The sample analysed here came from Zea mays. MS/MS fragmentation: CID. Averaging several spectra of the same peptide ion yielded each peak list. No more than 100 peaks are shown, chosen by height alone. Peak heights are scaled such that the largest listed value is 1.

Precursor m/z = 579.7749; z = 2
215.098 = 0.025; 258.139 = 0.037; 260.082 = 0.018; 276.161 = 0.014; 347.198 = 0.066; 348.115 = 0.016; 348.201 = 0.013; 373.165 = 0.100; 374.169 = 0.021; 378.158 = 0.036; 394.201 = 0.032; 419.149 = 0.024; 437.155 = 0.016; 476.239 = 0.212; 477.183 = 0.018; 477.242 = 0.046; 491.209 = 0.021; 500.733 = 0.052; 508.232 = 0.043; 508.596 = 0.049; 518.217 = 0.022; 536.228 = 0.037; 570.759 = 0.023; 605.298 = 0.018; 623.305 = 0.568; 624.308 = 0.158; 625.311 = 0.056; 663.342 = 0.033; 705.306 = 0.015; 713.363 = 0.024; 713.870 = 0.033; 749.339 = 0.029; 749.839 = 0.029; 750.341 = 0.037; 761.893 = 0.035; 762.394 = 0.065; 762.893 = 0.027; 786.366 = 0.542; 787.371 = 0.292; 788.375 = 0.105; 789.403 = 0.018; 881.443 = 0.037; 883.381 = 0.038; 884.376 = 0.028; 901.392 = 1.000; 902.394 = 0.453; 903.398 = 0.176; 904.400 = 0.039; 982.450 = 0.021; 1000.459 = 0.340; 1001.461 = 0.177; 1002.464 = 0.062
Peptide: SAVDYFEATR - near certain, 99%
PTMs: none
Theoretical neutral mass: 1157.5353 Da
Share of listed intensity explained: 88%
Bond coverage: 7 of 9
Order not shown by the fragments: S1-A2, T9-R10
Interpreted peaks: [(215.098, "int VD"), (258.139, "b3"), (276.161, "y2"), (347.198, "y3"), (348.201, "y3 13C"), (373.165, "b4"), (374.169, "b4 13C"), (378.158, "int VDY"), (476.239, "y4"), (477.242, "y4 13C"), (500.733, "y8++"), (508.232, "a5"), (518.217, "b5-H2O"), (536.228, "b5"), (570.759, "p-H2O++"), (605.298, "y5-H2O"), (623.305, "y5"), (624.308, "y5 13C"), (625.311, "y5 13C2"), (786.366, "y6"), (787.371, "y6 13C"), (788.375, "y6 13C2"), (901.392, "y7"), (902.394, "y7 13C"), (903.398, "y7 13C2"), (904.400, "y7 13C3"), (982.450, "y8-H2O"), (1000.459, "y8"), (1001.461, "y8 13C"), (1002.464, "y8 13C2")]